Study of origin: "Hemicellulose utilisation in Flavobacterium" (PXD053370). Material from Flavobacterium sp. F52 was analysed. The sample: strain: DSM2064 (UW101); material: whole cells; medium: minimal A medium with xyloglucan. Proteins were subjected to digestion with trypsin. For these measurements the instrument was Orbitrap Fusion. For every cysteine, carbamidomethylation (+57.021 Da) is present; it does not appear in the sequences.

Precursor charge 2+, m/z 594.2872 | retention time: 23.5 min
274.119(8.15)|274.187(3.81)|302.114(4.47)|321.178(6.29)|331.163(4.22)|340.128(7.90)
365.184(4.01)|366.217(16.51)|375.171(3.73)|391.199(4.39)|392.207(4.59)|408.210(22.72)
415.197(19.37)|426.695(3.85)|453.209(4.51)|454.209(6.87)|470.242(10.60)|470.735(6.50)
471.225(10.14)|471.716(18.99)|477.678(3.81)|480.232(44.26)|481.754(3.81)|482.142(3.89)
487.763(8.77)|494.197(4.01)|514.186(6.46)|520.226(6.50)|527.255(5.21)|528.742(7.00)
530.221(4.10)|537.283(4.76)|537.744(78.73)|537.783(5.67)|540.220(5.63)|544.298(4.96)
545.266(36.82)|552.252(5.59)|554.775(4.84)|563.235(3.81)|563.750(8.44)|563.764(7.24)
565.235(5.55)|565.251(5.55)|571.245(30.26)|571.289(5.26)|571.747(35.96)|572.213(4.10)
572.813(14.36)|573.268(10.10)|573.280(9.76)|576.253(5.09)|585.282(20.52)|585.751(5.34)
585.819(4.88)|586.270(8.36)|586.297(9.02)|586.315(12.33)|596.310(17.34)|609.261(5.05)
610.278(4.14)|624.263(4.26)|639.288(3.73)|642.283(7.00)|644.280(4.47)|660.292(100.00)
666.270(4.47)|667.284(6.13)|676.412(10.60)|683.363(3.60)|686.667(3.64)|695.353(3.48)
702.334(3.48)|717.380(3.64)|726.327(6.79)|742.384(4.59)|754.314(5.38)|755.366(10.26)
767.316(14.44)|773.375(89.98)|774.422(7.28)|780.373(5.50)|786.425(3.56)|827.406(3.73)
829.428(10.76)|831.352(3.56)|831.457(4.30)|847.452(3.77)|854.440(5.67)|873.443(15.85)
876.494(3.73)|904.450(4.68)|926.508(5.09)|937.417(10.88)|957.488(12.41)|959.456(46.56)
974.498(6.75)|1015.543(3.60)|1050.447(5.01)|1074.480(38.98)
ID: IDWLDHSSSK (99%)
PTMs: none
Theoretical neutral mass: 1186.5619 Da
Explained intensity: 53%
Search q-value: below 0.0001
Fragment matches: 274.12 internal DW-CO; 302.11 internal DW; 321.18 y3; 340.13 internal DHS; 408.21 y4; 415.20 b3; 453.21 internal LDHS; 471.23 y8-H2O²⁺; 471.72 y8-NH3²⁺; 480.23 y8²⁺; 527.26 y5-H2O; 528.74 y9-H2O²⁺; 530.22 internal DWLD; 537.74 y9²⁺; 545.27 y5; 552.25 internal WLDH; 585.28 parent-H2O²⁺; 642.28 y6-H2O; 660.29 y6; 755.37 y7-H2O; 773.38 y7; 780.37 b6; 959.46 y8; 1074.48 y9